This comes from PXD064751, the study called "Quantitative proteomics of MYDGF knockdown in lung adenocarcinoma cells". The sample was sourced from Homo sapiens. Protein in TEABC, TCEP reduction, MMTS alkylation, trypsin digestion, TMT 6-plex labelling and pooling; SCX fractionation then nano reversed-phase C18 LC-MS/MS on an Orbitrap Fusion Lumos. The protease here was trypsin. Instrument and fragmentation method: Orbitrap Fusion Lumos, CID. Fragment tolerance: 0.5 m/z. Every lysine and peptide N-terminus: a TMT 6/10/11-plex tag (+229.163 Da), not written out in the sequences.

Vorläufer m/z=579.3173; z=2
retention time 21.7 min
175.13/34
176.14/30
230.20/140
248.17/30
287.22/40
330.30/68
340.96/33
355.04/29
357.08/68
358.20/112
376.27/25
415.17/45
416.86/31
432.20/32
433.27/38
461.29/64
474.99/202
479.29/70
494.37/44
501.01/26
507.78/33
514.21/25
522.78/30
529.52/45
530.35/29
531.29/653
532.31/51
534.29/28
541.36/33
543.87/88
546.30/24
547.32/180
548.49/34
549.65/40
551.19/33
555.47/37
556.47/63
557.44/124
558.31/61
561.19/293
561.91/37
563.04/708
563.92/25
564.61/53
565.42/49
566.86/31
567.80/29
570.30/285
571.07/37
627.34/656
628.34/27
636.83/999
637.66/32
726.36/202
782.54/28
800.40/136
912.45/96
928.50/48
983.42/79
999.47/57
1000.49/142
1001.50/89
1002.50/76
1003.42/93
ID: GAPGDVWAR
Est. probability: 95%
Modified residues: only the fixed ones; Explained intensity: 36%; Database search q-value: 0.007; Protein: Beta-1,3-galactosyltransferase 6 (B3GALT6, Q96L58); Location: 85-93; Species: Homo sapiens; Observed mass: 1156.620 Da; Order taken from the database: P3-D5
Labelled peaks:
| m/z | ion |
|---|---|
| 175.13 | y1 |
| 432.20 | y3 |
| 531.29 | y4 |
| 800.40 | y7 |
| 287.22 | b1 |
| 358.20 | b2 |
| 627.34 | b5 |
| 726.36 | b6 |
| 912.45 | b7 |
| 983.42 | b8 |
| 415.17 | y3-NH3 |
| 514.21 | y4-NH3 |
| 330.30 | a2 |
| 570.30 | precursor-H2O^2+ |
| 532.31 | y4 isotope |